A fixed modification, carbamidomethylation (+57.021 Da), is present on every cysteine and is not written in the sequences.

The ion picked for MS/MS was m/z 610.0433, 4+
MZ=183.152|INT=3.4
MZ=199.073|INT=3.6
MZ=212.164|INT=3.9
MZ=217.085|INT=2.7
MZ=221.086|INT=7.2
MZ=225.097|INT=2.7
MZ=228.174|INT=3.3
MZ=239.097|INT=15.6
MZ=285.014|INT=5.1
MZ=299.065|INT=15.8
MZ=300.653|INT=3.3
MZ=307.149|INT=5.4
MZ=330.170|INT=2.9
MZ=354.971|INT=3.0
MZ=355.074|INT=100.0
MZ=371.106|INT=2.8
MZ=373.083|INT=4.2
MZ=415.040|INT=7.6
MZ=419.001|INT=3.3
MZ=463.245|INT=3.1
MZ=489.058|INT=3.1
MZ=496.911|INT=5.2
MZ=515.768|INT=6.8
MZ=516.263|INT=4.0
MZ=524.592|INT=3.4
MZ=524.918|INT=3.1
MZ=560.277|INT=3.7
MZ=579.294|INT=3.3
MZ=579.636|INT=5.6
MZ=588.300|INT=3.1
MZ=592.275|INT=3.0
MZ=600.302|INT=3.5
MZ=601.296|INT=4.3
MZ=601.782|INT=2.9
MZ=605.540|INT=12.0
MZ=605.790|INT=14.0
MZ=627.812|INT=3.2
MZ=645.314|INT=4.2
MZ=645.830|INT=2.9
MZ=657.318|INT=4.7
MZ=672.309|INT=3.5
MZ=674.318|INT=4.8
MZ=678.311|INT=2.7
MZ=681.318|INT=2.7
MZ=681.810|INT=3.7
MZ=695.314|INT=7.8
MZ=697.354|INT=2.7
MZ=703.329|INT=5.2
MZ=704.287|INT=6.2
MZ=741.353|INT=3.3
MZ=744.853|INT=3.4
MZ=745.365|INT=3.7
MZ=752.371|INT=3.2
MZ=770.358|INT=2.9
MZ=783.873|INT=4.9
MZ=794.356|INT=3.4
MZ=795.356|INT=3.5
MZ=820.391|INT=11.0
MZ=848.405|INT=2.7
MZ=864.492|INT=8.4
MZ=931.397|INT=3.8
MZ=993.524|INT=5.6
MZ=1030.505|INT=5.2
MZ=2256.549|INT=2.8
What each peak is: 307.15 is y2 +CK, 463.25 is y4 +GV, 600.30 is y5 +H, 300.65 is y5++, 657.32 is y6 +G, 820.39 is y7 +Y, 1030.51 is y9 +PL, 515.77 is y9++, 627.81 is y11++ +SH, 744.85 is y13++ +PH, 496.91 is y13+++, 674.32 is y17+++, 703.33 is y18+++ +S, 217.09 is b2 +ES, 330.17 is b3 +L, 592.28 is b10++, 199.07 is b2-H2O, 931.40 is b8-H2O, 695.31 is b12-H2O++, 605.54 is p-H2O++++, 605.79 is p-NH3++++
ID: ESLSHEEHPHSHPLYGHGVCK
Probability correct: 0.99
Close rivals: none
Modifications: only the fixed ones
Elemental formula: C105H153N33O33S
Monoisotopic mass: 2436.1029 Da
Precursor mass error: +16.9 ppm
Bonds covered: 11 of 20
Protein: Forkhead box protein P1 (FOXP1, Q9H334)
Organism: Homo sapiens
Order not shown by the fragments: E1-S2, H5-H8, P9-H10, S11-H12, P13-L14, G18-V19, C20-K21

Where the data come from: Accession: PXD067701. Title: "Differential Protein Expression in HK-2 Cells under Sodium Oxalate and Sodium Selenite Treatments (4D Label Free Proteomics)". The material is from Homo sapiens. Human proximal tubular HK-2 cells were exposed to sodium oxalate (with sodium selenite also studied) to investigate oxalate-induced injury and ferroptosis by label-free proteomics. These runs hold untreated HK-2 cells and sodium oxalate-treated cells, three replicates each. Conditions of this sample: strain: HK-2; material: cells. The protease used was trypsin. Fragmentation by HCD; spectra measured on Q Exactive.